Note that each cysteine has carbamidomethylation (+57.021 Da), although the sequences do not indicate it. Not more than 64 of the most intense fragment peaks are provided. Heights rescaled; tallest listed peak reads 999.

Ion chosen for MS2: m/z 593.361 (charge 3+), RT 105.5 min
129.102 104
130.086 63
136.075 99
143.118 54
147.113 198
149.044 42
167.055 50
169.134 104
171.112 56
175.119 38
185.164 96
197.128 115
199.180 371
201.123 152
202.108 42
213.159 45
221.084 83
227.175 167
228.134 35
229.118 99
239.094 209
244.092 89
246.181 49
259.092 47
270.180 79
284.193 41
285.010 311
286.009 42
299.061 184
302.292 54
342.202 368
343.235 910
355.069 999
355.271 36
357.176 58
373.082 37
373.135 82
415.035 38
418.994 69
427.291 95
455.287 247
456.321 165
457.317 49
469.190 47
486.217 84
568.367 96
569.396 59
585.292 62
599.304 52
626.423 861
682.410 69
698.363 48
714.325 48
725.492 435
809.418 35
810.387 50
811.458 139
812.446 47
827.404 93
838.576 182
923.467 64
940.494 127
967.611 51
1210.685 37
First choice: IIDILNEELVGLLPVK (prob. 0.99)
Mods: none | Elemental formula: C83H144N18O24 | Calculated mass: 1777.0601 Da | From protein: CbbX (cbbX, D1J7C8) | Protein positions: 32-47 | Organism: Ectocarpus siliculosus
Explained peaks: y1 at 147.113, y2 at 246.181, y3 at 343.235, y4 at 456.321, y5 at 569.396, y6 at 626.423, y7 at 725.492, y8 at 838.576, y9 at 967.611, y11 at 1210.685, b2 at 227.175, b3 at 342.202, b4 at 455.287, b5 at 568.367, b6 at 682.410, b7 at 811.458, b8 at 940.494, y1-H2O at 129.102, y1-NH3 at 130.086, b8-NH3 at 923.467, a2 at 199.180, a4 at 427.291, int. GL-CO at 143.118, int. PV-CO at 169.134, int. GL at 171.112, int. LV-CO at 185.164, int. PV at 197.128, int. ID-CO at 201.123, int. LV at 213.159, int. LN at 228.134, int. ID at 229.118, int. NE at 244.092, int. EE at 259.092, int. LVG at 270.180, int. LNE at 357.176, int. NEE at 373.135, int. LNEE at 486.217

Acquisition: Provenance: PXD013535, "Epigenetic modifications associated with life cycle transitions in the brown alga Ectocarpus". Species: Ectocarpus siliculosus. Sample conditions: strain: Ec32; material: histones from isolated nuclei; extract: acid-extracted histones, SDS-PAGE gel band, protease digest. The proteins had been digested by trypsin. Precursors were fragmented using HCD; instrument: Q Exactive HF-X.